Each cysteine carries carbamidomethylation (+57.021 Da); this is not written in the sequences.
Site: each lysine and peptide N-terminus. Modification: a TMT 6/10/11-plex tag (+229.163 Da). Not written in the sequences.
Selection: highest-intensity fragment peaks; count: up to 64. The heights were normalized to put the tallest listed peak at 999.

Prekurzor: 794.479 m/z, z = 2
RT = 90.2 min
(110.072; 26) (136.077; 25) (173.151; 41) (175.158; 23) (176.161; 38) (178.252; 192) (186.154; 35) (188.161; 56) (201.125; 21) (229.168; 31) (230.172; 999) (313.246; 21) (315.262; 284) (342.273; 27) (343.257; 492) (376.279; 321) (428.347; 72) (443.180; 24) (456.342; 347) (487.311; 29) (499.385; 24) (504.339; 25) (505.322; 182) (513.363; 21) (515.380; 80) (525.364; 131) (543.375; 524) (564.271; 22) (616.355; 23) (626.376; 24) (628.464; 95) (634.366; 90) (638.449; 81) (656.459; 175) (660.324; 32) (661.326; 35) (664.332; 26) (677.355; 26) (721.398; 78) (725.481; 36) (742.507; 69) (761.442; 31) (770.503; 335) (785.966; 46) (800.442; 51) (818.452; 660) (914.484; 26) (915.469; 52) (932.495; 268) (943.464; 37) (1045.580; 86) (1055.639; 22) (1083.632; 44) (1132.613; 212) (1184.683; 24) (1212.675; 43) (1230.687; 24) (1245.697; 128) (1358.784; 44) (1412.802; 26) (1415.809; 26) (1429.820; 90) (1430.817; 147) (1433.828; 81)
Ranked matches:
- LLSINPSEEK: very high
Molecular formula: C65[13C]8H124N14[15N]2O22
Monoisotopic mass: 1586.9285 Da
Backbone bonds with an ion: 9 of 9
From protein: DNA gyrase subunit A (gyrA, B8FXX1)
Position in protein: 590-599
Measured neutral mass: 1586.943 Da
Peptide ends: one end was not made by the enzyme
Peak identities: 201.125 -> LS internal, 230.172 -> whole tag, 315.262 -> a1, 343.257 -> b1, 376.279 -> y1, 428.347 -> a2, 443.180 -> PSEE internal, 456.342 -> b2, 487.311 -> y2-H2O, 505.322 -> y2, 515.380 -> a3, 525.364 -> b3-H2O, 543.375 -> b3, 616.355 -> y3-H2O, 628.464 -> a4, 634.366 -> y3, 638.449 -> b4-H2O, 656.459 -> b4, 721.398 -> y4, 742.507 -> a5, 770.503 -> b5, 785.966 -> precursor-NH3²⁺, 800.442 -> y5-H2O, 818.452 -> y5, 914.484 -> y6-H2O, 915.469 -> y6-NH3, 932.495 -> y6, 1045.580 -> y7, 1055.639 -> a8, 1083.632 -> b8, 1132.613 -> y8, 1184.683 -> a9, 1212.675 -> b9, 1245.697 -> y9

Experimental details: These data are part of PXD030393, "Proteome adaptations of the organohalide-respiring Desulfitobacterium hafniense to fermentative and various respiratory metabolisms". organism=Desulfitobacterium hafniense DCB-2. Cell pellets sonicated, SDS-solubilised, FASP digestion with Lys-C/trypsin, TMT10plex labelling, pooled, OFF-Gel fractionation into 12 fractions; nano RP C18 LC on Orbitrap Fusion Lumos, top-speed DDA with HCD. Sample details: strain: DCB-2; material: cells; extract: OFF-Gel peptide fraction; fraction: 02. Enzyme used for proteolysis: trypsin. Precursors were fragmented using HCD; instrument: Orbitrap Fusion Lumos.